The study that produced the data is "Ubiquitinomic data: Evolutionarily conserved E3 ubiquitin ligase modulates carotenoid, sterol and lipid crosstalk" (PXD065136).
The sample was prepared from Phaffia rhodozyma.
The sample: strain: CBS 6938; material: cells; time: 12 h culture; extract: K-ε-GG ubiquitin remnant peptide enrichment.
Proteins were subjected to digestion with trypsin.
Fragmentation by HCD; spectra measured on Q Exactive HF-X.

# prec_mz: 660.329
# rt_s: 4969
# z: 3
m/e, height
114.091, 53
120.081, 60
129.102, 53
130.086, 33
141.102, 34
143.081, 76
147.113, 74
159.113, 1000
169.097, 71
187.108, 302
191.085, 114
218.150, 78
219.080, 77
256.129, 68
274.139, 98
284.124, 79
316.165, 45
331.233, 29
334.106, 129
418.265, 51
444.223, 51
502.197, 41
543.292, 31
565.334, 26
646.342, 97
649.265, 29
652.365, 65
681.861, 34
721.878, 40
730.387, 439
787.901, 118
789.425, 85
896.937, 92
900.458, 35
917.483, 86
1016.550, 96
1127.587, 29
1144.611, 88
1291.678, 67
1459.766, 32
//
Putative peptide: SVSMDPAFQVQHSFSLAK
Match confidence: confident, 99%
Mods: none; Formula: C88H135N23O27S; Matched intensity: 95%; Taxon: Phaffia rhodozyma
Fragment ions:
- y1, 147.11
- y2, 218.15
- y3, 331.23
- y4, 418.27
- y5, 565.33
- y6, 652.37
- y7, 789.43
- y8, 917.48
- y9, 1016.55
- y10, 1144.61
- y11, 1291.68
- y11²⁺, 646.34
- y12²⁺, 681.86
- y13, 1459.77
- y13²⁺, 730.39
- y14²⁺, 787.90
- y16²⁺, 896.94
- b2, 187.11
- b3, 274.14
- y1-H2O, 129.10
- y1-NH3, 130.09
- y8-NH3, 900.46
- y10-NH3, 1127.59
- y13-NH3²⁺, 721.88
- b2-H2O, 169.10
- b3-H2O, 256.13
- b5-H2O, 502.20
- a2, 159.11
- int SM-CO, 191.09
- int SM, 219.08
- int DPA, 284.12
- int PAF, 316.17
- int SMD, 334.11
- int PAFQ, 444.22
- int PAFQV, 543.29
- imm(F), 120.08